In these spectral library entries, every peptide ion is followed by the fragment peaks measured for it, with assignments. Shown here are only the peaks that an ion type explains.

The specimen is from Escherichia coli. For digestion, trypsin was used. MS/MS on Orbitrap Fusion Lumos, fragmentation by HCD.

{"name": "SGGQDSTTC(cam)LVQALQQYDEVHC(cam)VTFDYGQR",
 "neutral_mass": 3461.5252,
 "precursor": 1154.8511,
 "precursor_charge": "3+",
 "peakList": [[186.088,115,"int. GQ"],[330.142,242,"b4"],[360.200,145,"y3"],[445.169,341,"b5"],[523.264,640,"y4"],[532.202,119,"b6"],[615.239,99,"b7-18"],[633.250,114,"b7"],[638.291,154,"y5"],[641.788,134,"y10(2+)"],[716.287,178,"b8-18"],[734.299,106,"b8"],[755.845,107,"y12(2+)"],[785.360,108,"y6"],[876.318,104,"b9-18"],[886.408,328,"y7"],[894.889,116,"y14(2+)"],[895.391,145,"y14(2+) M+1"],[950.412,155,"y15-17(2+)"],[958.918,168,"y15(2+)"],[959.420,225,"y15(2+) M+1"],[985.476,178,"y8"],[1007.412,202,"b10"],[1014.437,251,"y16-17(2+)"],[1022.948,392,"y16(2+)"],[1079.490,541,"y17(2+)"],[1088.477,110,"b11-18"],[1106.483,340,"b11"],[1115.008,579,"y18(2+)"],[1115.510,943,"y18(2+) M+1"],[1145.508,363,"y9"],[1148.849,163,"parent-18(3+)"],[1149.183,468,"parent-17(3+)"],[1170.526,485,"y19-17(2+)"],[1179.038,973,"y19(2+)"],[1228.573,525,"y20(2+)"],[1229.074,999,"y20(2+) M+1"],[1234.541,174,"b12"],[1282.568,454,"y10"],[1285.113,309,"y21(2+)"],[1305.579,149,"b13"],[1365.130,364,"y22(2+)"],[1365.632,795,"y22(2+) M+1"],[1381.635,146,"y11"],[1415.655,440,"y23(2+)"],[1416.155,884,"y23(2+) M+1"],[1418.665,113,"b14"],[1466.180,243,"y24(2+)"],[1466.679,502,"y24(2+) M+1"],[1509.693,283,"y25(2+)"],[1510.196,629,"y25(2+) M+1"],[1567.207,177,"y26(2+)"],[1567.709,437,"y26(2+) M+1"],[1625.708,125,"y13"]]}
Probability correct: 99%